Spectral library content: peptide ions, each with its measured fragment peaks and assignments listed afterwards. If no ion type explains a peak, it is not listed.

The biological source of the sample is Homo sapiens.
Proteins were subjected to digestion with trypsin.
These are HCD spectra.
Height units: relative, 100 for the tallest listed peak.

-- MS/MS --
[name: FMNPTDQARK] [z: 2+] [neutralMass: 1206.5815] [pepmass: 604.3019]
101.072 (int. 5)(imm. Q) 104.054 (int. 6)(imm. M) 120.081 (int. 44)(imm. F) 129.103 (int. 17)(y1-H2O) 130.087 (int. 10)(y1-NH3) 147.114 (int. 21)(y1)
171.114 (int. 5)(internal PT-CO) 199.109 (int. 4)(internal PT) 212.104 (int. 4)(internal NP) 217.083 (int. 4)(internal TD) 246.092 (int. 10)(internal MN) 251.122 (int. 78)(a2)
279.117 (int. 39)(b2) 350.692 (int. 5)(y6-H2O^2+) 393.161 (int. 15)(b3) 399.219 (int. 3)(y7-H2O^2+) 408.223 (int. 39)(y7^2+) 456.240 (int. 4)(y8-H2O^2+)
456.733 (int. 12)(y8-NH3^2+) 465.246 (int. 37)(y8^2+) 502.311 (int. 21)(y4) 530.764 (int. 7)(y9^2+) 595.781 (int. 6)(precursor-NH3^2+) 617.342 (int. 12)(y5)
669.332 (int. 4)(internal PTDQAR) 718.387 (int. 13)(y6) 797.436 (int. 2)(y7-H2O) 798.412 (int. 4)(y7-NH3) 815.439 (int. 100)(y7) 912.460 (int. 13)(y8-NH3)
929.483 (int. 51)(y8) 1060.519 (int. 4)(y9)
Reliability: near certain

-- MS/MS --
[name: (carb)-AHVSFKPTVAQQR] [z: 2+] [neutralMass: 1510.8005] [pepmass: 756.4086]
110.072 (int. 34)(imm. H) 120.081 (int. 3)(imm. F) 175.119 (int. 6)(y1) 209.139 (int. 9)(internal HV-CO) 224.114 (int. 9)(a2) 237.135 (int. 9)(internal HV)
252.109 (int. 100)(b2) 276.171 (int. 3)(internal FK) 286.151 (int. 1)(y2-NH3) 303.176 (int. 2)(y2) 306.155 (int. 2)(internal HVS-H2O) 323.182 (int. 8)(a3)
324.166 (int. 1)(internal HVS) 351.177 (int. 22)(b3) 420.199 (int. 9)(b4-H2O) 431.235 (int. 1)(y3) 438.210 (int. 13)(b4) 502.274 (int. 4)(y4)
567.268 (int. 5)(b5-H2O) 601.339 (int. 2)(y5) 630.856 (int. 3)(y11^2+) 699.385 (int. 5)(y12^2+) 702.389 (int. 1)(y6) 713.366 (int. 2)(b6)
747.401 (int. 2)(precursor-H2O^2+) 747.887 (int. 3)(precursor-NH3^2+) 782.415 (int. 5)(y7-NH3) 799.442 (int. 71)(y7) 910.508 (int. 2)(y8-NH3) 927.536 (int. 18)(y8)
1074.605 (int. 17)(y9) 1143.616 (int. 2)(y10-H2O) 1144.615 (int. 5)(y10-NH3) 1161.638 (int. 55)(y10) 1243.673 (int. 2)(y11-NH3) 1260.706 (int. 16)(y11)
Reliability: near certain

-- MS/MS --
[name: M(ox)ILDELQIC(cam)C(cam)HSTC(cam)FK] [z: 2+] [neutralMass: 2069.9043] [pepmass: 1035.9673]
120.081 (int. 16)(imm. F) 129.102 (int. 12)(y1-H2O) 197.129 (int. 13)(b2-CH4SO) 233.132 (int. 100)(a2) 261.127 (int. 69)(b2) 358.161 (int. 14)(internal LDE)
374.212 (int. 46)(b3) 454.215 (int. 13)(y3) 489.239 (int. 17)(b4) 554.285 (int. 13)(b5-CH4SO) 555.261 (int. 14)(y4) 618.283 (int. 14)(b5)
779.353 (int. 17)(y6) 791.852 (int. 14)(y12^2+) 905.900 (int. 18)(y14^2+) 939.385 (int. 24)(y7) 1003.963 (int. 40)(precursor-CH4SO^2+) 1099.411 (int. 68)(y8)
1212.494 (int. 55)(y9) 1322.533 (int. 12)(y10-H2O) 1323.535 (int. 15)(y10-NH3) 1340.554 (int. 64)(y10) 1453.638 (int. 23)(y11) 1582.679 (int. 19)(y12)
1697.702 (int. 23)(y13)
Reliability: very likely

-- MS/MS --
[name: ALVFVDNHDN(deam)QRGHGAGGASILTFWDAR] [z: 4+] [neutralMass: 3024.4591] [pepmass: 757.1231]
120.081 (int. 21)(imm. F) 157.134 (int. 28)(a2) 159.091 (int. 5)(imm. W) 175.119 (int. 8)(y1) 185.129 (int. 31)(b2) 215.139 (int. 5)(internal LT)
246.156 (int. 63)(y2) 284.197 (int. 14)(b3) 347.670 (int. 4)(y5^2+) 361.182 (int. 13)(y3) 431.265 (int. 5)(b4) 547.262 (int. 42)(y4)
639.971 (int. 4)(b19^3+) 640.307 (int. 7)(b19^3+ 13C) 668.977 (int. 5)(b20^3+) 694.330 (int. 54)(y5) 795.378 (int. 100)(y6) 890.452 (int. 7)(y7-H2O)
908.463 (int. 51)(y7) 914.761 (int. 5)(y25^3+) 923.932 (int. 6)(b18^2+) 947.786 (int. 6)(y26^3+) 950.474 (int. 4)(y18^2+) 959.450 (int. 15)(b19^2+)
993.962 (int. 57)(b20-H2O^2+) 1002.967 (int. 32)(b20^2+) 1011.488 (int. 12)(b9) 1021.545 (int. 4)(y8) 1050.502 (int. 16)(b21-H2O^2+) 1059.507 (int. 14)(b21^2+)
1065.510 (int. 5)(y20^2+) 1108.573 (int. 5)(y9) 1116.052 (int. 7)(b22^2+) 1126.517 (int. 16)(b10) 1157.579 (int. 7)(b23-H2O^2+)
Reliability: very likely